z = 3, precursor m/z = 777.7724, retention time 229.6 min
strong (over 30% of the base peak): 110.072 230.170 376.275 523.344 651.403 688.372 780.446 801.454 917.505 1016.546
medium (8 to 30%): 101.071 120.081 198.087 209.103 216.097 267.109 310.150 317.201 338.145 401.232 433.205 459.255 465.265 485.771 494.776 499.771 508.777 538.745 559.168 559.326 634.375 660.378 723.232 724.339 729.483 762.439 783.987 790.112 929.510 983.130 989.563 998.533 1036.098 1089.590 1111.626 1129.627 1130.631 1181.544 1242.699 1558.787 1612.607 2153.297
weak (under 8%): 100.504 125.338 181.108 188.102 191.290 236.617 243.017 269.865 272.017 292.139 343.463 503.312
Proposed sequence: [+229.1629]-SIEEIQSLITAHEQFK[+229.1629] 0.99
Theoretical neutral mass: 2330.2888 Da
Backbone bonds with an ion: 14 of 15
From protein: F-actin cross-linking protein (ACTN2, G1TEM1)
Protein positions: 546-561
Precursor neutral mass: 2330.295 Da
Specificity: one end was not made by the enzyme
Order not fixed by the main ion series: I2-E3
Fragment matches: 376.28 [y1], 523.34 [y2], 651.40 [y3], 780.45 [y4], 917.51 [y5], 459.26 [y5^2], 494.78 [y6^2], 1089.59 [y7], 317.20 [b1], 559.33 [b3], 688.37 [b4], 801.45 [b5], 929.51 [b6], 1016.55 [b7], 1129.63 [b8], 634.38 [y3-NH3], 762.44 [y4-H2O], 485.77 [y6-H2O^2], 998.53 [b7-H2O], 1111.63 [b8-H2O], 660.38 [a4], 181.11 [internal AH-CO], 188.10 [internal QS-CO], 198.09 [internal QS-H2O], 209.10 [internal AH], 216.10 [internal QS], 267.11 [internal HE], 292.14 [internal TAH-H2O], 310.15 [internal TAH], 338.15 [internal AHE], 101.07 [imm Q], 110.07 [imm H], 120.08 [imm F], 230.17 [cleaved tag], 1130.63 [b8 M+1]

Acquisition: The sample originates from Oryctolagus cuniculus. Protease used: trypsin. The instrument in this experiment was Q Exactive; ions were fragmented by HCD.